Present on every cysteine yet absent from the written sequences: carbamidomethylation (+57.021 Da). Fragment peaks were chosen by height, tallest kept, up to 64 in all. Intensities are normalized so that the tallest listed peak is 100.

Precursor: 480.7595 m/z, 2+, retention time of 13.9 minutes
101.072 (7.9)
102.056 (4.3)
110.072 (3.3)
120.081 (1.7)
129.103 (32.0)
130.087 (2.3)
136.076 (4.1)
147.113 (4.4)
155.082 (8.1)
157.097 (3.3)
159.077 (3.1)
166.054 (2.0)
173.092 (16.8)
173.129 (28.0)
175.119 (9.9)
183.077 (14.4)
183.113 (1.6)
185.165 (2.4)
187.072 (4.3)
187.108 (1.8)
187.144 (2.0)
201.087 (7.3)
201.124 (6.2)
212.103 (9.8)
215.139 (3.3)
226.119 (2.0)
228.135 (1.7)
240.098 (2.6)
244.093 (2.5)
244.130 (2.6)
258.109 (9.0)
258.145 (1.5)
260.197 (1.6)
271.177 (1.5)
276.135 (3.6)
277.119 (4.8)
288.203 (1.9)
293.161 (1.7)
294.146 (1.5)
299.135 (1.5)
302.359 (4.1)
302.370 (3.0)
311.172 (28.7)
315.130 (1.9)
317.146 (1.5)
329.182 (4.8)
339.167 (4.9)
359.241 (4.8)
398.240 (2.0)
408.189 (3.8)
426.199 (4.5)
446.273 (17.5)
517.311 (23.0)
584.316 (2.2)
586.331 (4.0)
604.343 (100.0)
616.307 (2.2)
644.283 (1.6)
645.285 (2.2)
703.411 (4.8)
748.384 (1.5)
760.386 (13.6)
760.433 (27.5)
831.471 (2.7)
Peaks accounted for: a1 102.056; internal GV-28 129.103; internal GV 157.097; internal SA 159.077; a2 173.092; y1 175.119; b2-18 183.077; internal VS 187.108; b2 201.087; internal GVS-18 226.119; internal AGV 228.135; b3-18 240.098; internal GVS 244.130; b3 258.109; internal VSA 258.145; y2-17 271.177; y2 288.203; internal SASA 317.146; b4-18 339.167; y3 359.241; b5-18 426.199; y4 446.273; y5 517.311; y6-18 586.331; y6 604.343; y7 703.411; y8 760.433; y9 831.471
Leading candidate: Q(deam)AGVSASAIR 99%
Chemical formula: C39H69N13O15
Calculated monoisotopic mass: 959.5036 Da
Precursor mass error: +0.9 ppm
Backbone bonds with an ion: 9 of 9
Measured neutral mass: 959.504 Da
Order not fixed by the main ion series: none

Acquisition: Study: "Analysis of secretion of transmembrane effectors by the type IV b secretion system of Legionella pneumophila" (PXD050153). The specimen is from Legionella pneumophila. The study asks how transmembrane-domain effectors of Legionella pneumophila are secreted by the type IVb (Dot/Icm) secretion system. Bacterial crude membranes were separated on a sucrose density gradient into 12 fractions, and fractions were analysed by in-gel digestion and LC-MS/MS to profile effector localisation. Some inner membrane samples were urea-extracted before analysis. Enzymatic digestion was performed using trypsin. Instrument and fragmentation method: Q Exactive, HCD.